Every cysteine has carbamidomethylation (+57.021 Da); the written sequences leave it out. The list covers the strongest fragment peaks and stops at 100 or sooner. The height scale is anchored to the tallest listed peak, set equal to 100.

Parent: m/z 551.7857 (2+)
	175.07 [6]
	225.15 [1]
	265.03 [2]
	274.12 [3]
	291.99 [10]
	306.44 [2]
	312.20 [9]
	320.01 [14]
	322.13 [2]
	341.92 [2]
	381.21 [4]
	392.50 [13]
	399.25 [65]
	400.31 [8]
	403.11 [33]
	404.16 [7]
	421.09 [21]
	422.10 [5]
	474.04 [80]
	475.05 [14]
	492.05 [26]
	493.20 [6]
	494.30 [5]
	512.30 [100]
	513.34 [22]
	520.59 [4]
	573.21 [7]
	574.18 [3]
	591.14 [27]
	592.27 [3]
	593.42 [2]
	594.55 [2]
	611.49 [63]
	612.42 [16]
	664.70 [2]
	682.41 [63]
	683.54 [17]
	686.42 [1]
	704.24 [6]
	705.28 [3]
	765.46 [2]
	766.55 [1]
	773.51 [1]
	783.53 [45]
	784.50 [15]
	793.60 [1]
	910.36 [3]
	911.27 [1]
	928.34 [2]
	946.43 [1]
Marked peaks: 512.30 = y_4; 474.04 = y_8(2+); 399.25 = y_3; 611.49 = y_5; 682.41 = y_6; 783.53 = y_7; 403.11 = b_4-18; 591.14 = b_6; 492.05 = b_5; 513.34 = y_4 M+1; 421.09 = b_4; 683.54 = y_6 M+1; 612.42 = y_5 M+1; 784.50 = y_7 M+1; 320.01 = b_3; 392.50 = y_7(2+); 291.99 = a_3; 312.20 = y_2; 400.31 = y_3 M+1; 404.16 = b_4-18 M+1; 573.21 = b_6-18; 704.24 = b_7; 493.20 = b_5 M+1; 175.07 = y_1; 422.10 = b_4 M+1; 381.21 = y_3-18; 592.27 = b_6 M+1; 705.28 = b_7 M+1; 910.36 = b_9-18; 574.18 = b_6-18 M+1; 306.44 = y_5(2+); 765.46 = y_7-18; 911.27 = b_9-18 M+1
Leading candidate: [Formyl]-AGYTAVISHR
ID confidence: probable, 90%
Not ruled out: none found
Chemical formula: C48H75N15O15; Calculated monoisotopic mass: 1101.5567 Da; Precursor mass error: +0.1 ppm; Explained intensity: 94%; Taxon: Bacillus subtilis; Measured neutral mass: 1101.557 Da; Order not fixed by the main ion series: A1-G2

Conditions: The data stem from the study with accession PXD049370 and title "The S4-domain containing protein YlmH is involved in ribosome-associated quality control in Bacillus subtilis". The sample was sourced from Bacillus subtilis subsp. subtilis str. 168. Experimental condition: strain: 168; material: cells; medium: LB; extract: anti-FLAG affinity pull-down, in-gel tryptic digest. Peptides were produced with trypsin as the protease. Mass spectrometer used: Q Exactive Plus. Low-resolution MS/MS; allow 0.5 m/z on fragment masses.